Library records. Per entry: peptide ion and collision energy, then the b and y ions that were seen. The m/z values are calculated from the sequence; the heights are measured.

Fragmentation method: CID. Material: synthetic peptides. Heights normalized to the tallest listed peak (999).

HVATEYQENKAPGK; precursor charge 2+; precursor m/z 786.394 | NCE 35
1271.601/999 (b11)
301.187/869 (y3)
1335.654/849 (y12)
1200.564/420 (b10)
1034.526/370 (y9)
717.865/290 (y13^2)
958.427/280 (b8)
636.304/250 (b11^2)
372.224/240 (y4)
668.331/220 (y12^2)
713.341/190 (b13^2)
538.262/160 (b5)
684.831/160 (b12^2)
1163.569/160 (y10)
614.362/150 (y6)
237.135/140 (b2)
743.405/140 (y7)
1072.469/140 (b9)
1264.617/130 (y11)
500.319/100 (y5)
871.463/100 (y8)
701.325/90 (b6)
600.786/80 (b10^2)
829.384/80 (b7)
308.172/60 (b3)
409.219/50 (b4)
1425.676/30 (b13)
632.812/20 (y11^2)

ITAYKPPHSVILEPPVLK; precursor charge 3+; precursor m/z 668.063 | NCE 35
894.525/999 (y16^2)
604.345/649 (b11^2)
553.371/539 (y5)
795.497/539 (y7)
725.409/400 (b13^2)
713.427/390 (y13^2)
908.582/390 (y8)
547.845/380 (y10^2)
859.006/270 (y15^2)
682.413/240 (y6)
945.048/210 (y17^2)
777.474/190 (y14^2)
498.269/180 (b9^2)
660.887/180 (b12^2)
454.794/130 (y8^2)
1094.682/130 (y10)
1007.650/90 (y9)
577.334/80 (b5)
215.139/70 (b2)
449.239/70 (b4)
616.374/70 (y11^2)
928.538/60 (b17^2)
871.996/50 (b16^2)
456.318/40 (y4)
504.329/30 (y9^2)
674.387/30 (b6)
773.935/30 (b14^2)
260.197/20 (y2)
286.176/20 (b3)
771.440/20 (b7)
822.461/20 (b15^2)
995.531/20 (b9)
1425.846/20 (y13)
341.710/10 (y6^2)
398.252/10 (y7^2)

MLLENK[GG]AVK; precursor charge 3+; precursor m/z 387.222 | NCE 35
458.267/999 (y7^2)
514.809/430 (y8^2)
245.132/150 (b2)
246.181/80 (y2)
147.113/70 (y1)
317.218/70 (y3)
337.203/40 (y5^2)
507.276/40 (b8^2)
358.216/30 (b3)
401.725/30 (y6^2)
422.223/20 (b6^2)
457.742/20 (b7^2)
487.258/20 (b4)
673.399/20 (y5)
280.182/10 (y4^2)
601.301/10 (b5)
802.442/10 (y6)

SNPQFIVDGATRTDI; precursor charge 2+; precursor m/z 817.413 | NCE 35
716.875/999 (y13^2)
751.865/320 (b14^2)
848.411/150 (y8)
947.479/150 (y9)
1286.649/130 (b12)
733.384/120 (y7)
1060.563/120 (y10)
694.352/110 (b13^2)
605.325/90 (y5)
687.346/90 (b6)
786.414/90 (b7)
668.349/80 (y12^2)
643.828/70 (b12^2)
574.262/60 (b5)
1207.632/60 (y11)
504.278/50 (y4)
901.441/50 (b8)
1029.500/50 (b10)
1130.548/40 (b11)
676.362/30 (y6)
348.177/20 (y3)
474.243/20 (y9^2)
773.897/20 (y14^2)
1432.743/20 (y13)
427.194/10 (b4)
958.463/10 (b9)
1387.696/10 (b13)

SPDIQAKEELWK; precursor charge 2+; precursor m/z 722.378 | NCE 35
704.361/999 (y5)
572.822/729 (y9^2)
630.335/609 (y10^2)
903.493/450 (y7)
1031.552/340 (y8)
678.862/320 (y11^2)
300.119/250 (b3)
832.456/250 (y6)
1111.563/250 (b10)
333.192/200 (y2)
1297.642/200 (b11)
413.203/150 (b4)
998.479/150 (b9)
575.319/140 (y4)
446.276/120 (y3)
649.325/120 (b11^2)
612.299/110 (b6)
1144.636/110 (y9)
541.262/90 (b5)
869.436/70 (b8)
556.285/60 (b10^2)
1259.663/60 (y10)
516.280/50 (y8^2)
740.394/50 (b7)
435.222/30 (b8^2)
452.250/30 (y7^2)
370.701/20 (b7^2)
499.743/20 (b9^2)

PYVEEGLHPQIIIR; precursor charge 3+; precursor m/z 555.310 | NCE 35
702.404/999 (y12^2)
652.870/559 (y11^2)
783.936/529 (y13^2)
739.482/270 (y6)
261.123/210 (b2)
588.348/170 (y10^2)
523.827/130 (y9^2)
370.245/120 (y6^2)
360.192/70 (b3)
438.774/60 (y7^2)
463.224/60 (b8^2)
489.234/60 (b4)
876.541/50 (y7)
925.441/50 (b8)
514.371/40 (y4)
788.383/30 (b7)
401.287/20 (y3)
618.277/20 (b5)
632.322/20 (b11^2)
642.430/20 (y5)
745.406/20 (b13^2)
511.751/10 (b9^2)
575.780/10 (b10^2)
688.864/10 (b12^2)

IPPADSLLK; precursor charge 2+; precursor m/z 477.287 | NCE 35
420.745/999 (y8^2)
743.430/849 (y7)
211.144/180 (b2)
372.219/120 (y7^2)
840.483/30 (y8)
460.313/20 (y4)
494.261/10 (b5)
646.377/10 (y6)

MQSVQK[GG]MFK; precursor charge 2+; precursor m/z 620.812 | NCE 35
981.519/999 (y7)
795.418/290 (y5)
260.106/240 (b2)
667.360/170 (y4)
894.487/160 (y6)
1094.512/120 (b8)
425.222/100 (y3)
555.292/100 (y8^2)
294.181/80 (y2)
947.444/80 (b7)
347.138/70 (b3)
547.760/60 (b8^2)
816.403/60 (b6)
574.265/50 (b5)
491.263/40 (y7^2)
446.207/30 (b4)
1109.577/30 (y8)
398.213/20 (y5^2)
474.225/10 (b7^2)